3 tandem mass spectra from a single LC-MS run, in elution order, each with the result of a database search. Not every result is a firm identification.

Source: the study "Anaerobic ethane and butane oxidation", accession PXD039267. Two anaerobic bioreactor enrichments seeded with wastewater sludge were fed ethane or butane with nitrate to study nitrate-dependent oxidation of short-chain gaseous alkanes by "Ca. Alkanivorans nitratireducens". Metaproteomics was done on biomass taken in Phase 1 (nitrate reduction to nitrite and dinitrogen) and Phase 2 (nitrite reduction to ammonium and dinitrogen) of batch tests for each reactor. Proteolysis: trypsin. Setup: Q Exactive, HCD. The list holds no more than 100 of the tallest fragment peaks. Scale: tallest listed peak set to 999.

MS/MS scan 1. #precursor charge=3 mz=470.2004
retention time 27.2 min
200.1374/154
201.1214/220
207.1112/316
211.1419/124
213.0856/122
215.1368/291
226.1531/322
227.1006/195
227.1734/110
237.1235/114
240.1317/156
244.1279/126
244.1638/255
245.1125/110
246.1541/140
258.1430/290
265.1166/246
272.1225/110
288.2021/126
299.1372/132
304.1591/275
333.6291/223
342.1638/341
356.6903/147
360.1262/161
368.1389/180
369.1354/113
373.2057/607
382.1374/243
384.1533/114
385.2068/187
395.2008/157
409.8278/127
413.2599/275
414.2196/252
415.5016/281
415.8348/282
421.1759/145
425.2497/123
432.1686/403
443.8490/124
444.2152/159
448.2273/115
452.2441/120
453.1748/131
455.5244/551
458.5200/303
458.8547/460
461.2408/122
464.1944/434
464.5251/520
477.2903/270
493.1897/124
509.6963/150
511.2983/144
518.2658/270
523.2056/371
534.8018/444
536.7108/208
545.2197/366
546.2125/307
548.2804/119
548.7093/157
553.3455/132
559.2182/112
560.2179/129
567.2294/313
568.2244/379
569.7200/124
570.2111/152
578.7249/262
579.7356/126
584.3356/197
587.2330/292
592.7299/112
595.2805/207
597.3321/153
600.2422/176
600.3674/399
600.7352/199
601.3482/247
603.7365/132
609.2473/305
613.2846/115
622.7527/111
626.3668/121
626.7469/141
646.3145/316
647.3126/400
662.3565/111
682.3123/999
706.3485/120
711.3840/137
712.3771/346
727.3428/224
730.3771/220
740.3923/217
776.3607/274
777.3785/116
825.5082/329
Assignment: unassigned

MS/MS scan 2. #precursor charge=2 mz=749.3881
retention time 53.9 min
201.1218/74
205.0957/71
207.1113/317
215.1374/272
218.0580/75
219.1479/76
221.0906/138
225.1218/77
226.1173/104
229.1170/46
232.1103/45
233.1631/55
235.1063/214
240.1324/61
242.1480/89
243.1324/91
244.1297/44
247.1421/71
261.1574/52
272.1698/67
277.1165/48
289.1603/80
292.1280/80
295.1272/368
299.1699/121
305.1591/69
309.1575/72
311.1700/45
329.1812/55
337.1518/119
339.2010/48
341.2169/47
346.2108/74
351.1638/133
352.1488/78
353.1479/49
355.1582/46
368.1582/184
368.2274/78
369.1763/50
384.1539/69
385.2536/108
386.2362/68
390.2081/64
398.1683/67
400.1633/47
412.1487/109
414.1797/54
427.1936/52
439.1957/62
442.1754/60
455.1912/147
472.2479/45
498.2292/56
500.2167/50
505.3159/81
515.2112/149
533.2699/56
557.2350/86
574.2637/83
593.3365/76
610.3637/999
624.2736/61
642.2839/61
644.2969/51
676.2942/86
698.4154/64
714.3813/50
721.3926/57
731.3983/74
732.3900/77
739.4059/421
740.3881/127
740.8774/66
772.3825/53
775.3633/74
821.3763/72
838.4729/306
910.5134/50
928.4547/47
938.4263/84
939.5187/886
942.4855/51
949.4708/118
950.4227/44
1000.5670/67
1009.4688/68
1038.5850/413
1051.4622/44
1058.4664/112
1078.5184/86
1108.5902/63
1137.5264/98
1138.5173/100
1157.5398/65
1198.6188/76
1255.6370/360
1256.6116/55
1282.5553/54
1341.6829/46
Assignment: no peptide assigned

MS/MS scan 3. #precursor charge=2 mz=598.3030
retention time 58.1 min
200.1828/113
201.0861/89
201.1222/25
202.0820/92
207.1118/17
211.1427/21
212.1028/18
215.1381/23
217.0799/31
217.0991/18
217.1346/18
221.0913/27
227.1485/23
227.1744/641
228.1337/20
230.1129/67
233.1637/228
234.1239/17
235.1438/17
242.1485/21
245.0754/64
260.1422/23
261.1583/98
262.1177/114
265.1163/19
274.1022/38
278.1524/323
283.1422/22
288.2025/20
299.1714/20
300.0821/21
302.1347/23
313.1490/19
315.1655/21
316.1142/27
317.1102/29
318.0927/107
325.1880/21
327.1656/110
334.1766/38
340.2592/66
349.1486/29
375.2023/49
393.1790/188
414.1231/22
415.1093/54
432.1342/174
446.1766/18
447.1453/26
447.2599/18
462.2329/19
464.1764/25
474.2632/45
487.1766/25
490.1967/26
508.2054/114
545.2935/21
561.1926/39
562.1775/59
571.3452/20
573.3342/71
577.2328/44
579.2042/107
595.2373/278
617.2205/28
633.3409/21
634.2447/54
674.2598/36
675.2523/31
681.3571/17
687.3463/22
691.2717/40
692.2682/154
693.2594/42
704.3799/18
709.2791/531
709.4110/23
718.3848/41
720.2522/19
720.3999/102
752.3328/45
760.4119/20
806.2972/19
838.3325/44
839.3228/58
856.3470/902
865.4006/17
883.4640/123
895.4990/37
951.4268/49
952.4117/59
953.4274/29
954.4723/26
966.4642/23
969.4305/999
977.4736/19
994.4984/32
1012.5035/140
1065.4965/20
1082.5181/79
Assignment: LIIFNSDDMK 0.99
Monoisotopic mass: 1194.5955 Da
Fragment ions: internal-NS at 202.0820; b2 at 227.1744; internal-IF-CO at 233.1637; internal-FN-CO at 234.1239; y2-H2O at 260.1422; internal-IF at 261.1583; internal-FN at 262.1177; y2 at 278.1524; internal-SDD-H2O at 300.0821; internal-NSD at 317.1102; internal-SDD at 318.0927; b3 at 340.2592; internal-FNS at 349.1486; internal-IFN at 375.2023; y3 at 393.1790; internal-NSDD at 432.1342; internal-IFNS at 462.2329; internal-FNSD at 464.1764; y4-H2O at 490.1967; y4 at 508.2054; y5-H2O at 577.2328; y5 at 595.2373; y6-H2O at 691.2717; y6 at 709.2791; y7-H2O at 838.3325; y7-NH3 at 839.3228; y7 at 856.3470; y8-H2O at 951.4268; y8-NH3 at 952.4117; y8 at 969.4305; y9-NH3 at 1065.4965; y9 at 1082.5181